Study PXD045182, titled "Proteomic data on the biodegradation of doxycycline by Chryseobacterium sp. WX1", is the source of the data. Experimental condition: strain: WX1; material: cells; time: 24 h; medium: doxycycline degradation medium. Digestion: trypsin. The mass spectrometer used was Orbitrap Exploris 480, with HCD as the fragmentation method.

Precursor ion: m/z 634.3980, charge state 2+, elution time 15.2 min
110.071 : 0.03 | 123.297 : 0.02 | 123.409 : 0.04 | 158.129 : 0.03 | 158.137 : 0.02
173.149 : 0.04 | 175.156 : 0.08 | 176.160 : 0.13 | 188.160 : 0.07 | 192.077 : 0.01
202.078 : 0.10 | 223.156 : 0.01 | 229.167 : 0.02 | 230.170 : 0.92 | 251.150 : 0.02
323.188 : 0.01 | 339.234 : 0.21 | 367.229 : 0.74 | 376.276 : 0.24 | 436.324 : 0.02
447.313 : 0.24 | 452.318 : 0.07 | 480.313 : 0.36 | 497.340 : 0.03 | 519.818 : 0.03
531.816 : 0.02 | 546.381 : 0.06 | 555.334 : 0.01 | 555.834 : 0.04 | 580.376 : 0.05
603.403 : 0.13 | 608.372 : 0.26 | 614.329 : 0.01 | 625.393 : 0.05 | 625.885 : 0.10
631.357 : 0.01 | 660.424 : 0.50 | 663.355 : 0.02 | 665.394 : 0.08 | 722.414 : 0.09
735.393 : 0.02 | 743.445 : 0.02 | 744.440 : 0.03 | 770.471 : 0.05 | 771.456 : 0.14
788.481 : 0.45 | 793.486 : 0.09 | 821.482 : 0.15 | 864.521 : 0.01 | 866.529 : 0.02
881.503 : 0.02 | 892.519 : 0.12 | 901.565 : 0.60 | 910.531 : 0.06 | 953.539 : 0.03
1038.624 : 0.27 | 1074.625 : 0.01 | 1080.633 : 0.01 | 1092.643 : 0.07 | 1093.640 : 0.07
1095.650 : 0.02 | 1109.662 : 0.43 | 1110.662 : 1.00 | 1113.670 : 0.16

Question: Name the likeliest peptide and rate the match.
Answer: [TMT6plex]-HLQGGVAK[TMT6plex] [0.99]

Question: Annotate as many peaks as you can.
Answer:
- 110.071: imm H
- 230.170: cleaved tag
- 339.234: a1
- 367.229: b1
- 376.276: y1
- 447.313: y2
- 452.318: a2
- 480.313: b2
- 546.381: y3
- 580.376: a3
- 603.403: y4
- 608.372: b3
- 625.393: precursor-H2O 2+
- 625.885: precursor-NH3 2+
- 660.424: y5
- 665.394: b4
- 722.414: b5
- 771.456: y6-NH3
- 788.481: y6
- 793.486: a6
- 821.482: b6
- 864.521: a7
- 892.519: b7
- 901.565: y7

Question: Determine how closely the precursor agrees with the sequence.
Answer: The deviation from the calculated m/z of 634.3980 is 0.0 ppm.

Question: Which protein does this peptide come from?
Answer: Small ribosomal subunit protein bS16 (rpsP, A0A1Z3W3Z2, Chryseobacterium indologenes), residues 84 to 91; number of other genes with the same peptide: 1.